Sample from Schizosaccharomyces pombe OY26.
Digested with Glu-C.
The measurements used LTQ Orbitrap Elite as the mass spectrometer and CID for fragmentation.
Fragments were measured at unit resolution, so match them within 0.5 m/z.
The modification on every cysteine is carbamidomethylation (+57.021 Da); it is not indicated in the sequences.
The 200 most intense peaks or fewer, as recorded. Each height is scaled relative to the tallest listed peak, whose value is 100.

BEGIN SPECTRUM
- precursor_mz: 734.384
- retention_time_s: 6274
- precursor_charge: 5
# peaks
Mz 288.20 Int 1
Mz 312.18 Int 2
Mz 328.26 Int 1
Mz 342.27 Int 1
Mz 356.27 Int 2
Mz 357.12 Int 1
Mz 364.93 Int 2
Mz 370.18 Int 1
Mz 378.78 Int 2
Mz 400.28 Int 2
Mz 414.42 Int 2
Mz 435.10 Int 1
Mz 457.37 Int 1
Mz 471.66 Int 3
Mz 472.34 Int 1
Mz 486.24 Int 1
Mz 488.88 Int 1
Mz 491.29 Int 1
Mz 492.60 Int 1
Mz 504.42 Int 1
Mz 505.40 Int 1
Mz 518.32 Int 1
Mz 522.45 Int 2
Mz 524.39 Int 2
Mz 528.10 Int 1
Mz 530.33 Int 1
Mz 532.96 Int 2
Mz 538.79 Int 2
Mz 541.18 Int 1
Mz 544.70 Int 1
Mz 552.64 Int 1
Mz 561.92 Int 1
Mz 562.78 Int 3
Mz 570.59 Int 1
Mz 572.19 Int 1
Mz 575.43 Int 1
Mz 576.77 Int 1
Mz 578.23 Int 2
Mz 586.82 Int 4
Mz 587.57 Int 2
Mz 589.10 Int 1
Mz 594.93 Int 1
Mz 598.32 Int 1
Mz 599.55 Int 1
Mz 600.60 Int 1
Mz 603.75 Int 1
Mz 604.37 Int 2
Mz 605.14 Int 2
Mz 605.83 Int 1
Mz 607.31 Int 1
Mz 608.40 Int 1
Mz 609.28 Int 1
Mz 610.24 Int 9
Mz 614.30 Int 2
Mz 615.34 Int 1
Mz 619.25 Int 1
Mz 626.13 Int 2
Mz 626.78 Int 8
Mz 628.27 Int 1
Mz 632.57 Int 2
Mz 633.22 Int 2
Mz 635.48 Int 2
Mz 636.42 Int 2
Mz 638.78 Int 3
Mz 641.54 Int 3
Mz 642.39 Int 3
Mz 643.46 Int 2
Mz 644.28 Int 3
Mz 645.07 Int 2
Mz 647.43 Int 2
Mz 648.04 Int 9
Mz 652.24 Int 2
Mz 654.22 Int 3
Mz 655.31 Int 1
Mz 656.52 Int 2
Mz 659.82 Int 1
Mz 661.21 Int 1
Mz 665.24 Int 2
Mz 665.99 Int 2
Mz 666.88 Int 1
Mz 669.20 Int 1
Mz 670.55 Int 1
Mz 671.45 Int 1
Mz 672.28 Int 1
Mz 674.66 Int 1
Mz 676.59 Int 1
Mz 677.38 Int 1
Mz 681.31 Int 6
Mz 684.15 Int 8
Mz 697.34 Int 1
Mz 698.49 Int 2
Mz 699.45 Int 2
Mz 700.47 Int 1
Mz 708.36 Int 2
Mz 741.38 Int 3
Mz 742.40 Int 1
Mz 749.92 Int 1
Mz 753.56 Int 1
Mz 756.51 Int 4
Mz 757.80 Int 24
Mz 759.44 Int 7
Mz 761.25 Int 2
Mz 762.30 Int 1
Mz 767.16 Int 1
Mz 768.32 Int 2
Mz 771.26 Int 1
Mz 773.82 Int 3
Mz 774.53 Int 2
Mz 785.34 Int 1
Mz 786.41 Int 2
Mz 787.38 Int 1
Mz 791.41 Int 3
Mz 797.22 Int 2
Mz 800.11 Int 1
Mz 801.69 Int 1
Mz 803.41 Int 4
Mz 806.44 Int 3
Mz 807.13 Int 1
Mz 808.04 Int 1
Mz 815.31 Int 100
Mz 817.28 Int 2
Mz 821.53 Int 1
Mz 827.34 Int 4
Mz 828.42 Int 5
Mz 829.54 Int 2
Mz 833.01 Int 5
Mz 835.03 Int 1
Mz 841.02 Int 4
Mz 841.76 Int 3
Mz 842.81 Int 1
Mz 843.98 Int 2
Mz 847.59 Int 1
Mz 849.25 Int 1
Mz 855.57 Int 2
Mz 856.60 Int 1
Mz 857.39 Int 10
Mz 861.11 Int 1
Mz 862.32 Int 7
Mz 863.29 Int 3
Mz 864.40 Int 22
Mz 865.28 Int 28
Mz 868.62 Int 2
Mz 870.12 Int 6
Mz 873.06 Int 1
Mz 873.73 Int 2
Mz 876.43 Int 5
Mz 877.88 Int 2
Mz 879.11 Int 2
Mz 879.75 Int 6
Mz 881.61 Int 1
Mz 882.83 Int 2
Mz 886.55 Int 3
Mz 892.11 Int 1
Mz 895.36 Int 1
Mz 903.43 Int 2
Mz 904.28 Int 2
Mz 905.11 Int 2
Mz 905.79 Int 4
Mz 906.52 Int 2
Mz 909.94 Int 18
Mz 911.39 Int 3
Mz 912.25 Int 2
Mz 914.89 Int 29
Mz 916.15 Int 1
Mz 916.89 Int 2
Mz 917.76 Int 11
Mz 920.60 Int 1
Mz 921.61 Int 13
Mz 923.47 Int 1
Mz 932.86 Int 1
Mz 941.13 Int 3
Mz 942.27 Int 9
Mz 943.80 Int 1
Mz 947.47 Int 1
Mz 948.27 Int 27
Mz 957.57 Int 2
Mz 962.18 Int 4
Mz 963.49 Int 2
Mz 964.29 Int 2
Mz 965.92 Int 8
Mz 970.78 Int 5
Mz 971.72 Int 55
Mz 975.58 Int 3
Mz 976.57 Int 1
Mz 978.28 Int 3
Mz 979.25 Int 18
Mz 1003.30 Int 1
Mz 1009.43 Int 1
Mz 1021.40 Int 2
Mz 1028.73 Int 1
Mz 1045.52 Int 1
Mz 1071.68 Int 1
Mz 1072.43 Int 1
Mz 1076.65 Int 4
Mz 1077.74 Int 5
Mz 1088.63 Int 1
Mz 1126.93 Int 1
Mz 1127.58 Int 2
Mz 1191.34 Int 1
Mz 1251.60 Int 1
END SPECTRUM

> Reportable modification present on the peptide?
No, none to report.

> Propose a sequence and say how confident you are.
KKVTWLADTEDKTPVDLVDFDYLITKDKLEE (prob. 0.99)

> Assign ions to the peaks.
610.24 -> b16+++, 626.78 -> y10++, 633.22 -> y5, 648.04 -> b17+++, 684.15 -> y11++, 756.51 -> b6, 757.80 -> y12++, 815.31 -> y13++, 857.39 -> b15++, 862.32 -> y7, 863.29 -> y7 13C, 864.40 -> y14++, 914.89 -> b16++, 975.58 -> y8, 976.57 -> y8 13C, 1076.65 -> y18++

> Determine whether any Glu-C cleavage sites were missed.
The sequence shows 2: after E10 and E30.

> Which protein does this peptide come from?
Probable glutamate--tRNA ligase, cytoplasmic (gus1, O13775), residues 616 to 646.

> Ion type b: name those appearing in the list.
b6, b15, b16 and b17.

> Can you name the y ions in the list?
y5, y7, y8, y10, y11, y12, y13, y14 and y18.